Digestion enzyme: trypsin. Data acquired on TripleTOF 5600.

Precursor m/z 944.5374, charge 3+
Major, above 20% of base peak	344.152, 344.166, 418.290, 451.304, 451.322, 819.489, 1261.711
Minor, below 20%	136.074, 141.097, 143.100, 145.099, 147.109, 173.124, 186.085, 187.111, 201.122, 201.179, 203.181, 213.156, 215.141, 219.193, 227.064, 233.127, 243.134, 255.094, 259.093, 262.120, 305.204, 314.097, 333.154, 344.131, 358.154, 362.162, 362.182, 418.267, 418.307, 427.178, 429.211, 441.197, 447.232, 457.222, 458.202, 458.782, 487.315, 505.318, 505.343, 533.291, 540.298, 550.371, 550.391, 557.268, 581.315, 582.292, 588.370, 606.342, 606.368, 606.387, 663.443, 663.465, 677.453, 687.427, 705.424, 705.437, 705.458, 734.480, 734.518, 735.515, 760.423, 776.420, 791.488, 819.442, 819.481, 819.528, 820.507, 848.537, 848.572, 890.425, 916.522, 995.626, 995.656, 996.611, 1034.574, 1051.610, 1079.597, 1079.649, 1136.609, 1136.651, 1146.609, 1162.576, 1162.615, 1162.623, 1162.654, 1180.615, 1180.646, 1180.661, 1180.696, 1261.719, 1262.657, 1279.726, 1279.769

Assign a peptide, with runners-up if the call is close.
[iTRAQ8plex]-ISTVNPYTVLEDSIFNALVK[iTRAQ8plex] - 99%

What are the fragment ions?
b5 819.49
y1 451.32
b9-H2O 1261.71
b1 418.29
b8-H2O 1162.65
y2 550.39
y6 995.63
b3 606.37
imm(Y) 136.07
y3 663.47
internal-FNA 333.15
b8 1180.65
b6 916.52
b2 505.32
b4-H2O 687.43
b9 1279.73
b3-H2O 588.37
y5 848.54
b4 705.44
a7 1051.61
b7 1079.60
b2-H2O 487.32
y4 734.52
a5 791.49

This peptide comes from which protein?
Peptidase A1 domain-containing protein (Ahy_A06g026521, A0A445CKP1), residues 290 to 309.

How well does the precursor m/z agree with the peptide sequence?
A theoretical m/z of 944.5387 puts the error at -1.3 ppm.